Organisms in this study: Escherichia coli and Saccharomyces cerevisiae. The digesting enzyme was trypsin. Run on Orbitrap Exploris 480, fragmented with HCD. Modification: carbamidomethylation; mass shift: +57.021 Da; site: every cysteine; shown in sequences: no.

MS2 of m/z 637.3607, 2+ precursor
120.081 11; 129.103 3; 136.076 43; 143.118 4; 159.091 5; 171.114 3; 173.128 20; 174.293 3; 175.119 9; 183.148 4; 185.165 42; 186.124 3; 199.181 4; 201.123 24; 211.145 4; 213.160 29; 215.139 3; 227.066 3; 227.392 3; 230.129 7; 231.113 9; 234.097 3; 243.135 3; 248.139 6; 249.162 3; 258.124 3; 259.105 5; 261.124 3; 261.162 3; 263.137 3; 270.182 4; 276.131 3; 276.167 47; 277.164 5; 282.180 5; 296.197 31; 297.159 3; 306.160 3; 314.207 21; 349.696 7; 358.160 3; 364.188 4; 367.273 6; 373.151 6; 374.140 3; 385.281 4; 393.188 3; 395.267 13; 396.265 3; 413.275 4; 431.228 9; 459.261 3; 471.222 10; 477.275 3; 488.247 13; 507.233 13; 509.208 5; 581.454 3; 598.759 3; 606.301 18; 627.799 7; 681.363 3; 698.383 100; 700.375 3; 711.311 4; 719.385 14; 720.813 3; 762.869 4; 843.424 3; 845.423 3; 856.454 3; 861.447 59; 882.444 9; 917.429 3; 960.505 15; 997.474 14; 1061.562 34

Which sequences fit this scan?
LVTVYPLPDTR, confident, 99%

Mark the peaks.
136.08 -> immonium Y; 173.13 -> internal VT-CO; 175.12 -> y1; 183.15 -> internal PL-CO; 185.17 -> a2; 201.12 -> internal VT; 211.15 -> internal PL; 213.16 -> b2; 261.12 -> internal YP; 263.14 -> internal VY; 276.17 -> y2; 296.20 -> b3-H2O; 314.21 -> b3; 349.70 -> y6 2+; 364.19 -> internal TVY; 385.28 -> a4; 395.27 -> b4-H2O; 413.28 -> b4; 431.23 -> y7 2+; 471.22 -> y4-NH3; 488.25 -> y4; 681.36 -> y6-NH3; 698.38 -> y6; 861.45 -> y7; 1061.56 -> y9

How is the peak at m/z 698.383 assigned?
The ion y6 accounts for m/z 698.383: the last 6 residues (PLPDTR), charge 1+.

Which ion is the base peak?
The identity of the m/z 698.383 peak is y6: the last 6 residues (PLPDTR), charge 1+.

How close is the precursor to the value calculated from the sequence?
Calc. m/z 637.3612, error -0.7 ppm.